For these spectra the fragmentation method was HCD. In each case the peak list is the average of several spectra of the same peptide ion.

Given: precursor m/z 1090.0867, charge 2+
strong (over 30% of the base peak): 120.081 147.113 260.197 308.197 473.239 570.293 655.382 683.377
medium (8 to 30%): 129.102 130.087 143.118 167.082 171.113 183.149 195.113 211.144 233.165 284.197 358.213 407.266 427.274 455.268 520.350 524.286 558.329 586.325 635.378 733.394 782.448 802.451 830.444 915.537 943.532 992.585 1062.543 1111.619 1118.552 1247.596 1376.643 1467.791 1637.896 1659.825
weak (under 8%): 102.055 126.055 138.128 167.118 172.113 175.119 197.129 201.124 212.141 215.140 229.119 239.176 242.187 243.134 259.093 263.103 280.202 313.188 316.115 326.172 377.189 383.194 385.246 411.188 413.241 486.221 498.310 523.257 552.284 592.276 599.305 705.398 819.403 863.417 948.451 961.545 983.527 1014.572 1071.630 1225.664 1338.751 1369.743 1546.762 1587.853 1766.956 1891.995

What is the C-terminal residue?
K (lysine).

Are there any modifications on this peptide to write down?
Yes, it carries a sodium ion in place of a proton on E8.

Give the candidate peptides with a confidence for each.
LGIEEGIELNPPLFDLFLK with a sodium ion in place of a proton (+21.982 Da); the site is not settled
How sure: almost certain

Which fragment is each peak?
570.29 (internal-PPLFD), 473.24 (internal-PLFD), 147.11 (y1), 260.20 (y2), 683.38 (internal-PPLFDL), 308.20 (internal-PPL), 120.08 (immonium F), 1659.83 (b15), 455.27 (internal-PPLF), 129.10 (y1-H2O), 407.27 (y3), 171.11 (b2), 520.35 (y4), 130.09 (y1-NH3), 586.33 (internal-PLFDL), 992.59 (y8), 143.12 (a2), 358.21 (internal-PLF), 635.38 (y5), 284.20 (b3), 1467.79 (y12), 782.45 (y6), 1637.90 (y14), 733.39 (internal-PLFDLF), 413.24 (b4), 316.12 (internal-EEG), 523.26 (internal-FDLF), 863.42 (b8), 599.31 (b6), 242.19 (y2-H2O), 1071.63 (y9-H2O), 385.25 (a4), 172.11 (b2 iso1), 102.06 (immonium E)

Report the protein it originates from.
Phosphoribosylaminoimidazole-succinocarboxamide synthase (purC, P0A7D7), residues 105 to 123.